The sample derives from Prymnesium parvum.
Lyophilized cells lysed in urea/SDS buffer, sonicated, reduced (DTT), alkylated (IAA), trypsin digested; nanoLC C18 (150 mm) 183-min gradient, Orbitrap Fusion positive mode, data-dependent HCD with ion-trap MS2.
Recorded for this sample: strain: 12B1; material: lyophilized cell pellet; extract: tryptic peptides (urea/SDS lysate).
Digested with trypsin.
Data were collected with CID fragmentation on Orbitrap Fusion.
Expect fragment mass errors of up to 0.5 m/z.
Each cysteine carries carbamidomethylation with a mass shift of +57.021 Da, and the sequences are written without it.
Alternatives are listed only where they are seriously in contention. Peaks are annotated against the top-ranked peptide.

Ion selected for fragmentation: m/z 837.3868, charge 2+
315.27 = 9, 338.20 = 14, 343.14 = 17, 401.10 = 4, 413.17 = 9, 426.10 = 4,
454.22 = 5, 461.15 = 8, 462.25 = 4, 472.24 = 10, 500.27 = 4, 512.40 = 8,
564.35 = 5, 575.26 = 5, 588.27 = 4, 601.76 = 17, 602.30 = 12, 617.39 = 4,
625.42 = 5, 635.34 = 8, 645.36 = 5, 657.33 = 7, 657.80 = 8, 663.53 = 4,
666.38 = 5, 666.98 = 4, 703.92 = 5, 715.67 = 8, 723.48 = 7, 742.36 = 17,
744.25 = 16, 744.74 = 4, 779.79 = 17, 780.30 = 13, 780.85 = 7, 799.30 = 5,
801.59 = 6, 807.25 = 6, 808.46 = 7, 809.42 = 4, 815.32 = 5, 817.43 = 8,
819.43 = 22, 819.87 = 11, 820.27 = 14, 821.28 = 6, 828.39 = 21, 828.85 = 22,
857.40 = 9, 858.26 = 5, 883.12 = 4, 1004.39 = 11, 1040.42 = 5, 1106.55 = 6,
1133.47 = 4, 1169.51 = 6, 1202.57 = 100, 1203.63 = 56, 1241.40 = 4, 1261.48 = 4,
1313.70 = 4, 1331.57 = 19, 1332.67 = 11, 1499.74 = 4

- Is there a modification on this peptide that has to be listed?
  None to report.

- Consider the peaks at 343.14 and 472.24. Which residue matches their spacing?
  Peak-to-peak difference 129.10; matches glutamate (E), residue mass 129.04.

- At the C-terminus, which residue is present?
  That is arginine (R).

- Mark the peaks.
  413.17 y3 | 512.40 y4 | 742.36 y6 | 857.40 y7 | 1004.39 y8 | 1202.57 y10 | 601.76 y10(2+) | 1331.57 y11 | 666.38 y11(2+) | 744.25 y13(2+) | 779.79 y14(2+) | 343.14 b4 | 472.24 b5 | 817.43 b8 | 1261.48 b12 | 1499.74 b14 | 1313.70 y11-18 | 657.33 y11-18(2+) | 454.22 b5-18 | 799.30 b8-18 | 315.27 a4 | 828.39 precursor-18(2+) | 858.26 y7+i | 1203.63 y10+i | 1332.67 y11+i

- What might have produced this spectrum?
  DAGVEPTFDTEVTHR, 0.99